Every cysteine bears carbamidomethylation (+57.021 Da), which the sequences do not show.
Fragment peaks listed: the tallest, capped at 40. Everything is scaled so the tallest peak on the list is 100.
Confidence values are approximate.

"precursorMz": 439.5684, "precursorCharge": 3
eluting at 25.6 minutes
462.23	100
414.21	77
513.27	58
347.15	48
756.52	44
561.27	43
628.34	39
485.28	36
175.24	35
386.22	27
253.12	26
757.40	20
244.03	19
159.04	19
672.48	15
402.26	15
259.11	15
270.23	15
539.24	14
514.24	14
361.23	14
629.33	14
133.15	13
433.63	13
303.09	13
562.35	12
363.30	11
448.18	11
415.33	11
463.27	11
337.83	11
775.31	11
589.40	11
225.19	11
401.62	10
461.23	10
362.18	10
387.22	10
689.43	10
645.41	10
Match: RSGIVDQVDATR, secure, 99%
Modifications: none; Elemental formula: C53H93N19O20; Monoisotopic mass: 1315.6844 Da; Share of listed intensity explained: 71%; Protein match: DNA-directed RNA polymerase subunit beta (rpoB, A9W8N8); Residues: 728-739; Protein's organism: Methylorubrum extorquens; Observed mass: 1315.683 Da; Order taken from the database: R1-S2, G3-I4, A10-T11
Labelled peaks: [(462.23, "y4"), (414.21, "b4"), (513.27, "b5"), (347.15, "y3"), (756.52, "b7"), (561.27, "y5"), (628.34, "b6"), (485.28, "a5 or b9++"), (175.24, "y1"), (386.22, "a4"), (757.40, "b7 isotope"), (244.03, "b2"), (259.11, "y2-NH3"), (514.24, "b5 isotope"), (629.33, "b6 isotope"), (433.63, "prec-H2O+++"), (562.35, "y5 isotope"), (415.33, "b4 isotope"), (463.27, "y4 isotope"), (689.43, "y6")]

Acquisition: The sample material stems from Methylorubrum extorquens PA1. Experimental condition: strain: PA1; material: bacterial cells. The protein sample was treated with trypsin for digestion. Instrument: Orbitrap Fusion; fragmentation: HCD. Fragment m/z values are accurate only to about 0.5.